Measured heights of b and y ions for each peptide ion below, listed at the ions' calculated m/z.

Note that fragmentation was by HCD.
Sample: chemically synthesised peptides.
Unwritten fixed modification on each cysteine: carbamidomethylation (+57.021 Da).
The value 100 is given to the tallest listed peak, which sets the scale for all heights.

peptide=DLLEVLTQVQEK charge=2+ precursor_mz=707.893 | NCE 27
147.113	6	y1
229.118	85	b2
276.155	10	y2
342.202	63	b3
404.214	19	y3
471.245	62	b4
472.774	2	y8^2+
503.282	26	y4
570.313	38	b5
593.838	6	y10^2+
631.341	23	y5
683.397	11	b6
732.389	84	y6
784.445	5	b7
845.473	100	y7
912.504	2	b8
944.541	73	y8
1011.572	4	b9
1073.584	59	y9
1186.668	13	y10

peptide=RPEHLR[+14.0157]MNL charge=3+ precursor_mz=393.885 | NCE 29
132.102	18	y1
246.145	2	y2
254.161	40	b2
260.635	28	b4^2+
317.177	2	b5^2+
383.204	63	b3
399.226	9	y6^2+
402.235	21	b6^2+
467.756	10	b7^2+
512.274	6	y8^2+
520.263	37	b4
524.777	100	b8^2+
547.302	43	y4
633.347	5	b5
660.386	58	y5
797.445	6	y6
1023.540	2	y8

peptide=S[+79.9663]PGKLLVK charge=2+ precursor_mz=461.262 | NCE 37
147.113	100	y1
246.181	33	y2
265.058	4	b2
300.726	2	y5^2+
359.265	18	y3
377.763	36	y7^2+
450.175	1	b4
472.349	21	y4
563.259	1	b5
600.444	21	y5
657.466	22	y6
754.519	5	y7

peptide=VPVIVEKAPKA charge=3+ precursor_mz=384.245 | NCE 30
193.624	3	y4^2+
197.128	100	b2
218.150	11	y2
257.671	4	y5^2+
296.197	5	b3
315.203	54	y3
371.727	8	y7^2+
386.240	28	y4
409.281	16	b4
428.269	31	y8^2+
477.803	14	y9^2+
514.335	17	y5
526.329	28	y10^2+
643.377	26	y6
742.446	48	y7
855.530	48	y8
954.598	9	y9

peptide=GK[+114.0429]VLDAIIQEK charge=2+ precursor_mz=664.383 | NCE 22
147.113	6	y1
276.155	10	y2
300.167	50	b2
399.235	65	b3
404.214	23	y3
512.319	29	b4
517.298	26	y4
591.330	2	b10^2+
627.346	15	b5
630.382	10	y5
635.872	17	y10^2+
698.383	10	b6
701.419	26	y6
811.467	22	b7
816.446	49	y7
924.551	23	b8
929.530	95	y8
1028.599	100	y9
1052.610	8	b9
1181.652	7	b10

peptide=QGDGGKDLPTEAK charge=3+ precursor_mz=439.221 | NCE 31
147.113	21	y1
186.087	3	b2
218.150	34	y2
273.150	44	y5^2+
329.692	2	y6^2+
347.193	10	y3
415.157	3	b5
448.240	33	y4
451.253	2	y8^2+
479.764	2	y9^2+
508.275	10	y10^2+
545.293	100	y5
565.788	7	y11^2+
585.275	2	b12^2+
594.299	14	y12^2+
658.377	10	y6
773.404	12	y7

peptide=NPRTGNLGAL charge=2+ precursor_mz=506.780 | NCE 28
132.102	64	y1
203.139	39	y2
212.103	1	b2
260.160	13	y3
320.662	7	b6^2+
368.204	7	b3
373.245	4	y4
377.204	19	b7^2+
405.714	48	b8^2+
441.233	24	b9^2+
449.759	4	y9^2+
469.252	3	b4
526.273	8	b5
640.316	37	b6
645.357	1	y7
753.400	36	b7
801.458	2	y8
810.422	100	b8
881.459	78	b9
898.510	3	y9

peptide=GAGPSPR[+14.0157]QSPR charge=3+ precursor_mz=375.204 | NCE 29
129.066	12	b2
175.119	2	y1
186.087	2	b3
272.172	1	y2
359.204	2	y3
377.720	19	y6^2+
421.236	39	y7^2+
469.762	32	y8^2+
487.262	2	y4
498.273	100	y9^2+
533.791	1	y10^2+

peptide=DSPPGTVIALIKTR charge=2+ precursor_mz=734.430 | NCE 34
175.119	15	y1
404.262	3	y3
517.346	3	y4
584.874	15	y11^2+
630.430	3	y5
633.401	100	y12^2+
701.467	8	y6
814.551	10	y7
913.619	5	y8
1014.667	2	y9
1071.688	3	y10
1168.741	17	y11

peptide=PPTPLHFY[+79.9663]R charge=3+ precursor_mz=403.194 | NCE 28
175.119	19	y1
296.160	5	b3
351.642	64	y4^2+
408.184	10	y5^2+
418.149	21	y2
456.710	100	y6^2+
506.297	28	b5
507.234	27	y7^2+
555.760	19	y8^2+
565.217	72	y3
643.356	3	b6
702.276	63	y4
815.360	15	y5
912.413	75	y6
1013.460	4	y7

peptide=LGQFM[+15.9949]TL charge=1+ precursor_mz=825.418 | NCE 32
171.113	9	b2
233.150	13	y2
299.171	100	b3
380.185	40	y3
446.240	23	b4
527.253	21	y4
593.275	19	b5
694.323	17	b6

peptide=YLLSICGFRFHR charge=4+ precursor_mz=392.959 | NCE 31
175.119	100	y1
277.155	72	b2
308.177	4	y4^2+
312.178	14	y2
327.161	4	y7^3+
381.712	11	y5^2+
390.239	10	b3
410.222	80	y6^2+
459.246	37	y3
477.271	11	b4
490.238	91	y7^2+
546.780	21	y8^2+
590.296	65	y9^2+
646.838	7	y10^2+

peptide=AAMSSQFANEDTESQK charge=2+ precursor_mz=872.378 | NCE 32
143.081	14	b2
147.113	13	y1
274.122	24	b3
275.171	8	y2
361.154	18	b4
362.203	52	y3
448.186	5	b5
491.246	19	y4
576.245	10	b6
592.294	44	y5
648.789	1	y11^2+
707.321	34	y6
723.313	8	b7
794.350	2	b8
801.341	2	y14^2+
836.363	31	y7
950.406	66	y8
1021.443	100	y9
1037.436	2	b10
1168.512	89	y10
1296.570	17	y11
1383.602	30	y12
1470.634	26	y13
1601.675	2	y14